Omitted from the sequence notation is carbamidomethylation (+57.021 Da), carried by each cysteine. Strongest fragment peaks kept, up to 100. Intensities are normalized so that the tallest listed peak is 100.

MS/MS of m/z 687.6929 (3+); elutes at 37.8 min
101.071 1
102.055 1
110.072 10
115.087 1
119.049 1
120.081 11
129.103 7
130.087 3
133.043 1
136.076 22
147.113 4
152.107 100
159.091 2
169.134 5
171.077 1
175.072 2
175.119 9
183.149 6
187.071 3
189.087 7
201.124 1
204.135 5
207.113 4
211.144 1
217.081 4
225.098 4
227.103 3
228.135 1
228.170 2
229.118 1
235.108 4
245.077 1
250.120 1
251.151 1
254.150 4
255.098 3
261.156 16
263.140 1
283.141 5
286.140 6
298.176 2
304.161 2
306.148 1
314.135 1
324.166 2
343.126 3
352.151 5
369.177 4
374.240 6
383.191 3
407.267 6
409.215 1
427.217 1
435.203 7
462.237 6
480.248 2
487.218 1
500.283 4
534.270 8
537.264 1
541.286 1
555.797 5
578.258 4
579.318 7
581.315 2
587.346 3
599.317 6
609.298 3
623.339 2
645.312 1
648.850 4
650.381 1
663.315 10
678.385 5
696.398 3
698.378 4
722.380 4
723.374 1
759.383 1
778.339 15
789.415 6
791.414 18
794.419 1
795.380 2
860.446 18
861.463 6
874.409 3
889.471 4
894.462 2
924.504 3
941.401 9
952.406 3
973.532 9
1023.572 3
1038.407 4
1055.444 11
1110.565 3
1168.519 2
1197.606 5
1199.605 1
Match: [Gln->pyro-Glu]-QATK[Crotonyl]GEVVSHIASDNVLGGK
Est. probability: 0.99
Other possibilities: none close
Calculated mass: 2060.0538 Da; Cleavages seen: 15 of 19; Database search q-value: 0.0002; Protein: Ribose import binding protein RbsB (rbsB, P02925); Position in protein: 116-135; Organism: Escherichia coli; Precursor neutral mass: 2060.057 Da; Residues the ladder does not order: Q1-T3, S13-D14, N15-V16
Ion assignments: 101.07 (imm Q), 102.06 (imm E), 110.07 (imm H), 129.10 (y1-18), 130.09 (y1-17), 147.11 (y1), 204.14 (y2), 228.14 (internal-LGG), 261.16 (y3), 286.14 (internal-GEV), 324.17 (internal-VSH), 374.24 (y4), 383.19 (b7^2), 462.24 (b4-18), 480.25 (b4), 537.26 (b5), 555.80 (y11^2), 587.35 (y6), 599.32 (y12^2), 648.85 (y13^2), 698.38 (y14^2), 789.42 (y8), 791.41 (y16^2), 860.45 (y9), 889.47 (y17^2), 973.53 (y10), 1197.61 (y12)

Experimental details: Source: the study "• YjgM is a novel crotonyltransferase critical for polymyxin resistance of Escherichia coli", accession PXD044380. The sample is from Escherichia coli. Sample conditions: material: whole-cell protein; genotype: wild type; extract: crotonyl-lysine peptide enrichment. Proteolysis: trypsin. Measured on Q Exactive (HCD).